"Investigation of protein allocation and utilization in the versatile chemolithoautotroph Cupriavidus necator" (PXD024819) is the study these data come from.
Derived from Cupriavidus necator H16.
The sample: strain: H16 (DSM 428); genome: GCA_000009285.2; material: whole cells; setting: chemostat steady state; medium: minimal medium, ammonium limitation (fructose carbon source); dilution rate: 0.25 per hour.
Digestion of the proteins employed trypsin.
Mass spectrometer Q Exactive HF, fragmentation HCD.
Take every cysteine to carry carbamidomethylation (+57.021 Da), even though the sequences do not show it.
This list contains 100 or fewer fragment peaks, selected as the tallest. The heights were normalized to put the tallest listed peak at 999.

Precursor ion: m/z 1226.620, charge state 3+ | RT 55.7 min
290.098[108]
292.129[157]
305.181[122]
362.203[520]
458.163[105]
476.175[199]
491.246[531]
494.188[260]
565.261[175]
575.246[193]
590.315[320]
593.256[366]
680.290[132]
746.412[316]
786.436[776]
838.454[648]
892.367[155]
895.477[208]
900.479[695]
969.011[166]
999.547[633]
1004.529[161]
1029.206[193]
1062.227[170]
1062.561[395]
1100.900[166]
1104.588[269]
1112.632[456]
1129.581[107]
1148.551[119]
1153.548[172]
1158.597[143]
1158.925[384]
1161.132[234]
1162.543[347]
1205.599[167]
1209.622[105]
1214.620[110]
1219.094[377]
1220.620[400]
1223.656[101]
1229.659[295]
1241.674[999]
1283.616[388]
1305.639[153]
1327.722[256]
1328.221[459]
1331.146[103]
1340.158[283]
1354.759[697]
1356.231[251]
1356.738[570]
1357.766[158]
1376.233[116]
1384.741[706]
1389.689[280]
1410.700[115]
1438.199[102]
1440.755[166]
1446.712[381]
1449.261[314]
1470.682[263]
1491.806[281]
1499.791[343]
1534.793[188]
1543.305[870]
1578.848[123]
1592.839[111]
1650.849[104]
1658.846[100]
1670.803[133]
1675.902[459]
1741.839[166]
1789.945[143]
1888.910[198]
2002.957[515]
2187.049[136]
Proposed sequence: GFSSDVSTEGGPVHLSLAFNPSHLEIVNPVVEGSAK
Estimated confidence: 99%
Next best: none in contention
Modifications: none; Calculated monoisotopic mass: 3676.8373 Da; Matched intensity: 90%; Bonds covered: 28 of 35; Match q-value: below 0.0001; From protein: 2-oxoglutarate dehydrogenase E1 component (odhA, Q59106); Location: 304-339; Species: Cupriavidus necator; Neutral mass: 3676.838 Da
What each peak is: 305.181 y_3 +SAK | 362.203 y_4 +G | 491.246 y_5 +E | 590.315 y_6 +V | 786.436 y_8 +PV | 900.479 y_9 +N | 999.547 y_10 +V | 1112.632 y_11 +I | 1241.674 y_12 +E | 1354.759 y_13 +L | 1491.806 y_14 +H | 746.412 y_14++ | 1578.848 y_15 +S | 1675.902 y_16 +P | 838.454 y_16++ | 1789.945 y_17 +N | 895.477 y_17++ | 969.011 y_18++ +F | 1004.529 y_19++ +A | 1104.588 y_21++ +SL | 1161.132 y_22++ +L | 1229.659 y_23++ +H | 1327.722 y_25++ +PV | 1356.231 y_26++ +G | 1384.741 y_27++ +G | 1449.261 y_28++ +E | 1499.791 y_29++ +T | 1543.305 y_30++ +S | 1592.839 y_31++ +V | 1129.581 y_33+++ +SD | 1158.597 y_34+++ +S | 292.129 b_3 +GFS | 494.188 b_5 +SD | 593.256 b_6 +V | 680.290 b_7 +S | 1470.682 b_15 | 1670.803 b_17 +SL | 1741.839 b_18 +A | 1888.910 b_19 +F | 2002.957 b_20 +N | 2187.049 b_22 +PS | 1162.543 b_23++ +H | 1219.094 b_24++ +L | 1283.616 b_25++ +E | 1340.158 b_26++ +I | 1389.689 b_27++ +V | 1446.712 b_28++ +N | 1223.656 y_12-H2O | 1376.233 y_27-NH3++ | 1440.755 y_28-NH3++ | 1534.793 y_30-NH3++ | 476.175 b_5-H2O | 575.246 b_6-H2O | 892.367 b_9-H2O | 1153.548 b_23-H2O++ | 1331.146 b_26-H2O++ | 1438.199 b_28-NH3++ | 565.261 a_6 | 1220.620 precursor-H2O+++ | 290.098 int. SSD | 1158.925 y_34+++ isotope | 1328.221 y_25++ isotope | 1356.738 y_26++ isotope